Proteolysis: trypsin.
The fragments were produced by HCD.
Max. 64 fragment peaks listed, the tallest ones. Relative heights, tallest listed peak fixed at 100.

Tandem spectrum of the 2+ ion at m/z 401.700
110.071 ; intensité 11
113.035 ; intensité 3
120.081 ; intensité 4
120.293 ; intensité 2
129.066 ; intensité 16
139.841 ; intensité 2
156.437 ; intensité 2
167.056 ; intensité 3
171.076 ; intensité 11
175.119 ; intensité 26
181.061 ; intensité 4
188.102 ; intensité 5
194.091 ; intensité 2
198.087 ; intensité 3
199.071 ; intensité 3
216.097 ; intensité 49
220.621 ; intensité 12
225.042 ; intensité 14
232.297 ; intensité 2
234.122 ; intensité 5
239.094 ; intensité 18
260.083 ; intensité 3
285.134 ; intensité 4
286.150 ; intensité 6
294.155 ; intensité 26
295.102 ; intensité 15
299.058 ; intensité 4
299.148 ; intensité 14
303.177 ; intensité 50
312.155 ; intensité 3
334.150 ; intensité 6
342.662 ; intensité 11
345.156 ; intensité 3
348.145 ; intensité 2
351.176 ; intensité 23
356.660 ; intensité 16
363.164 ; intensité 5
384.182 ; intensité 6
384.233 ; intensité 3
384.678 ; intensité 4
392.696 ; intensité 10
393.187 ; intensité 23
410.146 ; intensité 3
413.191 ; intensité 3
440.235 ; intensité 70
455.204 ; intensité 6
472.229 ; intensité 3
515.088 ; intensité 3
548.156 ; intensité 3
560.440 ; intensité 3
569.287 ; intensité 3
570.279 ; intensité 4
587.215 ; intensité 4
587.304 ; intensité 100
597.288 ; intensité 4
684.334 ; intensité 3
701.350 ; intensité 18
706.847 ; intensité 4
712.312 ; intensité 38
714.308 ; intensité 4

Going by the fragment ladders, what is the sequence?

The precursor's neutral mass is 801.385 Da, given m/z 401.700 and charge 2+.

y series | from C-terminus | start H2O + H+ (19.018):
y1 175.119: +156.101 = R
y2 303.177: +128.058 = Q
y3 440.235: +137.058 = H
y4 587.304: +147.069 = F
y5 701.350: +114.046 = N
Beyond the last y ion, up to the whole peptide (MH+): 101.04 = T

In the b series, reading runs from the N-terminus and begins at a proton (1.007):
b2 216.097: +215.090 = a gap (could be N + T, or Q + S, in either order)
b3 363.164: +147.067 = F
From the final b ion to the whole peptide (MH+ minus water): 421.22 = a gap, not read here

Peptide: TNFHQR | calculated mass: 801.388 Da.

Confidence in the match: 0.98
Fragment ions: 175.119 y1+, 303.177 y2+, 440.235 y3+, 587.304 y4+, 294.155 y4++, 701.350 y5+, 351.176 y5++, 216.097 b2+, 363.164 b3+, 286.150 y2-NH3+, 570.279 y4-NH3+, 342.662 y5-NH3++, 198.087 b2-H2O+, 199.071 b2-NH3+, 345.156 b3-H2O+, 188.102 a2+, 392.696 precursor-H2O++, 393.187 precursor-NH3++, 285.134 internal FH, 413.191 internal FHQ, 110.071 Imm-H, 120.081 Imm-F